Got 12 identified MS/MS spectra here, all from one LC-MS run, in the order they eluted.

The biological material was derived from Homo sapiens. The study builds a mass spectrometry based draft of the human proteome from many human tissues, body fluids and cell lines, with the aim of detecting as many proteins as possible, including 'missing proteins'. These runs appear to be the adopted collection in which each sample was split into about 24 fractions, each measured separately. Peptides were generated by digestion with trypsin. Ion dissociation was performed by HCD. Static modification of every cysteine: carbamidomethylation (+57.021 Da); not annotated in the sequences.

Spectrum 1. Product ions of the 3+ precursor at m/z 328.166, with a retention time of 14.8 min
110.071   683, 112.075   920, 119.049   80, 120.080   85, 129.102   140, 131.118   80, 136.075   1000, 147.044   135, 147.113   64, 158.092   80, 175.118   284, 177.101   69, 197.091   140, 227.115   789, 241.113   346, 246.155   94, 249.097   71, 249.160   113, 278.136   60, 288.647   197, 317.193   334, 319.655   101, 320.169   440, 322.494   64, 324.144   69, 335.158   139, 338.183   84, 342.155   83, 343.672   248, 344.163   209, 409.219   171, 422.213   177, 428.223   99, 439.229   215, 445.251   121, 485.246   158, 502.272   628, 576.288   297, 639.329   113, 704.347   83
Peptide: [+42.0106]-PGFHGQAAR, 0.99
Chemical formula: C43H63N15O12 | Calculated mass: 981.4781 Da | Organism: Homo sapiens
Ion assignments: y1 = 175.12, y2 = 246.16, y3 = 317.19, y4 = 445.25, y5 = 502.27, y6 = 639.33, y6 2+ = 320.17, y8 2+ = 422.21, b2 = 197.09, b3 = 344.16, b4 2+ = 241.11, y1-NH3 = 158.09, y4-NH3 = 428.22, y5-NH3 = 485.25, a1 = 112.08, precursor-NH3 3+ = 322.49, GFH internal = 342.16, imm H = 110.07, imm F = 120.08

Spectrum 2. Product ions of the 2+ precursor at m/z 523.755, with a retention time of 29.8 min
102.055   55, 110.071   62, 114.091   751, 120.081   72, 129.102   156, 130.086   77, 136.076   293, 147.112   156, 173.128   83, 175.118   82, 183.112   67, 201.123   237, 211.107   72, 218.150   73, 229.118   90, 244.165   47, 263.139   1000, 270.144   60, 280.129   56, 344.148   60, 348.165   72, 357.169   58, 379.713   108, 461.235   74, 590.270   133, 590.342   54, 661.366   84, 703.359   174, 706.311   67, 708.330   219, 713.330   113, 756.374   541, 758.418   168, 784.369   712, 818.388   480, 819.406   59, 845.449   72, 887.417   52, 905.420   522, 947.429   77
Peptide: [+42.0106]-VSDLENEAK, 0.99
Chemical formula: C43H71N11O19 | Calculated mass: 1045.4928 Da | Organism: Homo sapiens
Ion assignments: y1 = 147.11, y2 = 218.15, y4 = 461.24, y6 = 703.36, y7 = 818.39, y8 = 905.42, b2 = 229.12, b3 = 344.15, y1-H2O = 129.10, y1-NH3 = 130.09, y8-H2O = 887.42, b2-H2O = 211.11, a1 = 114.09, a2 = 201.12, imm E = 102.06

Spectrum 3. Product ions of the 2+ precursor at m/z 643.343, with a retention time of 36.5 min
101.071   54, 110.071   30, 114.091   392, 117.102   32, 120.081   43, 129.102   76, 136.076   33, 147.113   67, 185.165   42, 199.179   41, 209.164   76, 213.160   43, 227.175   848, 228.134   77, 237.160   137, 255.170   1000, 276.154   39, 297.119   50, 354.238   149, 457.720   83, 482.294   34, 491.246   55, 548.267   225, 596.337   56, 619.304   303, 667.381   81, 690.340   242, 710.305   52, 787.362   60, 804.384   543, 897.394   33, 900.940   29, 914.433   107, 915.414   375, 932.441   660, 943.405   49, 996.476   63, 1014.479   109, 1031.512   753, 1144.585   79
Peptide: [+42.0106]-VLVQNAAGSQEK, 0.99
Chemical formula: C54H92N16O20 | Calculated mass: 1284.6674 Da | Organism: Homo sapiens
Ion assignments: y1 = 147.11, y2 = 276.15, y4 = 491.25, y5 = 548.27, y6 = 619.30, y7 = 690.34, y8 = 804.38, y9 = 932.44, y10 = 1031.51, y11 = 1144.59, b2 = 255.17, b3 = 354.24, b4 = 482.29, b5 = 596.34, b6 = 667.38, y1-H2O = 129.10, y8-NH3 = 787.36, y9-H2O = 914.43, y9-NH3 = 915.41, y9-H2O 2+ = 457.72, y10-NH3 = 1014.48, b2-H2O = 237.16, a1 = 114.09, a2 = 227.18, LV-CO internal = 185.17, LV internal = 213.16, VQ internal = 228.13, imm Q = 101.07

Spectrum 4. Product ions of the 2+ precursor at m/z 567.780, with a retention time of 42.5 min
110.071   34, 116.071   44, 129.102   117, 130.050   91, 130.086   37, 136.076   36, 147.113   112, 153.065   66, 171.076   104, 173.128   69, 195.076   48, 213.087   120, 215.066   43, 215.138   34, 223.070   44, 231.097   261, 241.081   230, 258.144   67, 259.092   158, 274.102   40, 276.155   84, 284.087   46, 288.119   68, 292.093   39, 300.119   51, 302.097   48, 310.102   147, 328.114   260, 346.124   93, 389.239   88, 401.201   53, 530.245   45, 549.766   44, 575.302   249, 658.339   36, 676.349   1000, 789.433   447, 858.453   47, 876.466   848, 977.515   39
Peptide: [+42.0106]-DTSITGELEK, 0.99
Chemical formula: C47H79N11O21 | Calculated mass: 1133.5452 Da | Organism: Homo sapiens
Ion assignments: y1 = 147.11, y2 = 276.16, y3 = 389.24, y5 = 575.30, y6 = 676.35, y7 = 789.43, y8 = 876.47, y9 = 977.52, b2 = 259.09, b3 = 346.12, y1-H2O = 129.10, y1-NH3 = 130.09, y2-H2O = 258.14, y6-H2O = 658.34, y8-H2O = 858.45, b2-H2O = 241.08, b3-H2O = 328.11, a1 = 130.05, a2 = 231.10, IT internal = 215.14, TGE internal = 288.12, ITGE internal = 401.20

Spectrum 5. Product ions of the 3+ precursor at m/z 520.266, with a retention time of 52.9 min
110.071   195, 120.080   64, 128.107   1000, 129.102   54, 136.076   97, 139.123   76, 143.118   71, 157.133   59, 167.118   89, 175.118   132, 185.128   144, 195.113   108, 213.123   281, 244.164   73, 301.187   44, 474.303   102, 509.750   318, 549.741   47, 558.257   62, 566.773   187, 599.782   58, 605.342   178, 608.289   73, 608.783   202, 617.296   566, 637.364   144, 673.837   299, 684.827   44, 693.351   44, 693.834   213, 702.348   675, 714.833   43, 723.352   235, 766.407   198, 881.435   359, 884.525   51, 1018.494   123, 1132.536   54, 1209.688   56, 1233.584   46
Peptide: [+42.0106]-IGITNHDEYSLVR, 0.99
Chemical formula: C68H107N19O23 | Calculated mass: 1557.7787 Da | Organism: Homo sapiens
Ion assignments: y1 = 175.12, y4 = 474.30, y5 = 637.36, y6 = 766.41, y7 = 881.44, y8 = 1018.49, y8 2+ = 509.75, y9 = 1132.54, y9 2+ = 566.77, y10 = 1233.58, y10 2+ = 617.30, y11 2+ = 673.84, y12 2+ = 702.35, b2 = 213.12, y9-NH3 2+ = 558.26, y10-H2O 2+ = 608.29, y10-NH3 2+ = 608.78, y12-NH3 2+ = 693.83, b2-H2O = 195.11, a1 = 128.11, a2 = 185.13, imm H = 110.07, imm Y = 136.08

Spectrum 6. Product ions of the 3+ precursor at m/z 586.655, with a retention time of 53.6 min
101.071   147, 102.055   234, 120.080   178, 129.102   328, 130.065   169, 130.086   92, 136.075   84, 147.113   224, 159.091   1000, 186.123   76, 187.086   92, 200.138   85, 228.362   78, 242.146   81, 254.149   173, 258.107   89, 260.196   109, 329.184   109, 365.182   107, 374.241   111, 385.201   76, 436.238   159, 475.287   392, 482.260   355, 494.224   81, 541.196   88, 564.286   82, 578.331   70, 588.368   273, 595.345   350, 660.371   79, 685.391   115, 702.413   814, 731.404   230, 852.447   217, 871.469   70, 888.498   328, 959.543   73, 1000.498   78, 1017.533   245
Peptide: [+42.0106]-TKEVIQEWNLTNIK, 0.99
Chemical formula: C79H128N20O25 | Calculated mass: 1756.9360 Da | Organism: Homo sapiens
Ion assignments: y1 = 147.11, y2 = 260.20, y3 = 374.24, y4 = 475.29, y5 = 588.37, y6 = 702.41, y7 = 888.50, y8 = 1017.53, y1-H2O = 129.10, y1-NH3 = 130.09, y6-NH3 = 685.39, y7-NH3 = 871.47, y7-NH3 2+ = 436.24, y8-NH3 = 1000.50, b2-H2O = 254.15, b4-H2O = 482.26, b5-H2O = 595.35, b7-H2O = 852.45, QE internal = 258.11, imm Q = 101.07, imm E = 102.06, imm W = 159.09

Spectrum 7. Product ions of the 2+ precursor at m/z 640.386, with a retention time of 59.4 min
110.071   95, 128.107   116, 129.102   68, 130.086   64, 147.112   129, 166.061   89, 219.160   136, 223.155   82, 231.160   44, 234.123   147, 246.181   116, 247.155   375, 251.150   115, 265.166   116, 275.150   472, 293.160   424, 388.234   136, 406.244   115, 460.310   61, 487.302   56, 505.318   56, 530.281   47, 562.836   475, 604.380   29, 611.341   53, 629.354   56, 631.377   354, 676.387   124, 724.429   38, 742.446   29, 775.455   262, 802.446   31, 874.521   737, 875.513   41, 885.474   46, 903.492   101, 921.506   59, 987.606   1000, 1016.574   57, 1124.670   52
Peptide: [+42.0106]-LHIVVSETLVK, 0.99
Chemical formula: C59H102N14O17 | Calculated mass: 1278.7547 Da | Organism: Homo sapiens
Ion assignments: y1 = 147.11, y2 = 246.18, y4 = 460.31, y6 = 676.39, y7 = 775.46, y7 2+ = 388.23, y8 = 874.52, y9 = 987.61, y10 = 1124.67, y10 2+ = 562.84, b2 = 293.16, b3 = 406.24, b4 = 505.32, b5 = 604.38, b8 = 921.51, y1-H2O = 129.10, y1-NH3 = 130.09, b2-H2O = 275.15, b4-H2O = 487.30, b7-H2O = 802.45, b8-H2O = 903.49, b9-H2O = 1016.57, a1 = 128.11, a2 = 265.17, precursor-H2O 2+ = 631.38, HI-CO internal = 223.16, HI internal = 251.15, imm H = 110.07

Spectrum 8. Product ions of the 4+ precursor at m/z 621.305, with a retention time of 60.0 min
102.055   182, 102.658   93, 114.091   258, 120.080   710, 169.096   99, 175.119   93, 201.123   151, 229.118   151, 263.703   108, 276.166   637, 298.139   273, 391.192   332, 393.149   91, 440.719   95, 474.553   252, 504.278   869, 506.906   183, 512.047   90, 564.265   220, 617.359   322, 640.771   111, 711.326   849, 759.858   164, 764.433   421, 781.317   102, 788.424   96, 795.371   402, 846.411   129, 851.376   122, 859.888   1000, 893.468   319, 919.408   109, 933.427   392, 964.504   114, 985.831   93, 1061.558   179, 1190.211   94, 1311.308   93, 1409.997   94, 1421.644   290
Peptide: [+42.0106]-VSGQGLHEGHTFEPAEFIIDTR, 0.90
Chemical formula: C110H164N30O36 | Calculated mass: 2481.1925 Da | Organism: Homo sapiens
Ion assignments: y1 = 175.12, y2 = 276.17, y3 = 391.19, y4 = 504.28, y5 = 617.36, y6 = 764.43, y7 = 893.47, y8 = 964.50, y9 = 1061.56, b2 = 229.12, b13 = 1421.64, b13 2+ = 711.33, b13 3+ = 474.55, b14 2+ = 759.86, b14 3+ = 506.91, b15 2+ = 795.37, b16 2+ = 859.89, b17 2+ = 933.43, b11-H2O 2+ = 564.27, b16-NH3 2+ = 851.38, a1 = 114.09, a2 = 201.12, PA internal = 169.10, EPA internal = 298.14, imm E = 102.06, imm F = 120.08

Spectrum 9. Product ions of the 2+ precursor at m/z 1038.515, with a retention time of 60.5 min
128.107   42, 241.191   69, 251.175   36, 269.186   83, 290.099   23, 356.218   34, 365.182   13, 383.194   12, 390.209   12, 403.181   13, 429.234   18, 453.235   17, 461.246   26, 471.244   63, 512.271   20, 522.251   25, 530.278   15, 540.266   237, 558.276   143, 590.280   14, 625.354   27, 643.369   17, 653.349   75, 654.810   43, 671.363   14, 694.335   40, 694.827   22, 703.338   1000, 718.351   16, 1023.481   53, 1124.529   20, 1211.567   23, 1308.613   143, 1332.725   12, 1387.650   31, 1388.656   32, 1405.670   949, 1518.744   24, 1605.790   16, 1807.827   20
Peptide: [+42.0106]-LLSDSLPPSTGTFQEAQSR, 0.99
Chemical formula: C89H142N24O33 | Calculated mass: 2075.0171 Da | Organism: Homo sapiens
Ion assignments: y3 = 390.21, y4 = 461.25, y5 = 590.28, y6 = 718.35, y9 = 1023.48, y10 = 1124.53, y11 = 1211.57, y12 = 1308.61, y12 2+ = 654.81, y13 = 1405.67, y13 2+ = 703.34, y14 = 1518.74, y15 = 1605.79, y17 = 1807.83, b2 = 269.19, b3 = 356.22, b4 = 471.24, b5 = 558.28, b6 = 671.36, y13-H2O = 1387.65, y13-NH3 = 1388.66, y13-H2O 2+ = 694.34, y13-NH3 2+ = 694.83, b2-H2O = 251.18, b4-H2O = 453.24, b5-H2O = 540.27, b6-H2O = 653.35, a1 = 128.11, a2 = 241.19, a5 = 530.28, a6 = 643.37, SDS internal = 290.10, PPST internal = 383.19, LSDS internal = 403.18

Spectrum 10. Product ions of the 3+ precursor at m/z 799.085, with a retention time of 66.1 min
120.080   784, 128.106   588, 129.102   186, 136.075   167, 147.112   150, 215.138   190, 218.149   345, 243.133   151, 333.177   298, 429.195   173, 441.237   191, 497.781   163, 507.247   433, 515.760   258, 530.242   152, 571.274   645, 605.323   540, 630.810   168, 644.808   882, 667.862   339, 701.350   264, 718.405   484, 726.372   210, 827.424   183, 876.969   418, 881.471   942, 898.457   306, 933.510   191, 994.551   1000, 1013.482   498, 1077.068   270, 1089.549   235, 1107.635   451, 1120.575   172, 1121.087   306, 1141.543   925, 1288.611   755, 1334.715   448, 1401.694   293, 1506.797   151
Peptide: RPELTETADQFILYLGSKN[+0.9840]AK, 0.99
Chemical formula: C107H171N27O35 | Calculated mass: 2394.2431 Da | Organism: Homo sapiens
Ion assignments: y1 = 147.11, y2 = 218.15, y3 = 333.18, y6 = 605.32, y7 = 718.41, y8 = 881.47, y8 2+ = 441.24, y9 = 994.55, y9 2+ = 497.78, y10 = 1107.64, b6 = 726.37, b7 = 827.42, b8 = 898.46, b9 = 1013.48, b9 2+ = 507.25, b10 = 1141.54, b10 2+ = 571.27, b11 = 1288.61, b11 2+ = 644.81, b12 = 1401.69, b12 2+ = 701.35, b19 2+ = 1089.55, y1-H2O = 129.10, LT internal = 215.14, EL internal = 243.13, imm F = 120.08, imm Y = 136.08

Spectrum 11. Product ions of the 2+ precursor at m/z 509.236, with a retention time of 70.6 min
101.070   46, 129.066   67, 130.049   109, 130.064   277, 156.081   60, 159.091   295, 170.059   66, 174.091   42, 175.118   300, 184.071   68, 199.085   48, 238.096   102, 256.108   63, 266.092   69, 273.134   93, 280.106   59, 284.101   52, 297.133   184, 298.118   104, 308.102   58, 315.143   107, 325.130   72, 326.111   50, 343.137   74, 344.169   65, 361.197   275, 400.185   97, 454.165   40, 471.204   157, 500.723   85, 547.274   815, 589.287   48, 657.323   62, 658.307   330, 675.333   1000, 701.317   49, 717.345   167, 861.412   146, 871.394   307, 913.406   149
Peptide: [+42.0106]-NWQWWR, 0.99
Chemical formula: C50H60N14O10 | Calculated mass: 1016.4617 Da
Ion assignments: y1 = 175.12, y2 = 361.20, y3 = 547.27, y4 = 675.33, y5 = 861.41, b2 = 343.14, y2-NH3 = 344.17, y4-H2O = 657.32, y4-NH3 = 658.31, b2-H2O = 325.13, b2-NH3 = 326.11, a1 = 129.07, a2 = 315.14, precursor-NH3 2+ = 500.72, imm Q = 101.07, imm W = 159.09

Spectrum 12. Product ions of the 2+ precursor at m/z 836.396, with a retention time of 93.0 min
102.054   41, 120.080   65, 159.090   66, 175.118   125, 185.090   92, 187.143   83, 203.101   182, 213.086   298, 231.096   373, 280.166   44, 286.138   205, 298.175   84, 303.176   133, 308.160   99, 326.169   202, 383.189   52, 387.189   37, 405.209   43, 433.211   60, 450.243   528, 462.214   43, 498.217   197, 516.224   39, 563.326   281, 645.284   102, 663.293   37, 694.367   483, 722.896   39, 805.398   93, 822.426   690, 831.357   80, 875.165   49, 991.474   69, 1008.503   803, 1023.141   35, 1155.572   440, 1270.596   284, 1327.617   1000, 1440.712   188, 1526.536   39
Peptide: ETIGDFWQMIFQR via the M+1 peak, 0.90
Chemical formula: C77H111N19O21S | Calculated mass: 1669.7923 Da | Organism: Homo sapiens
Ion assignments: y1 = 175.12, y2 = 303.18, y3 = 450.24, y4 = 563.33, y5 = 694.37, y6 = 822.43, y7 = 1008.50, y8 = 1155.57, y9 = 1270.60, y10 = 1327.62, y11 = 1440.71, b2 = 231.10, b5 = 516.22, b6 = 663.29, y6-NH3 = 805.40, y7-NH3 = 991.47, b2-H2O = 213.09, b3-H2O = 326.17, b4-H2O = 383.19, b5-H2O = 498.22, b6-H2O = 645.28, b7-H2O = 831.36, a1 = 102.05, a2 = 203.10, IGD internal = 286.14, FWQ internal = 462.21, imm F = 120.08, imm W = 159.09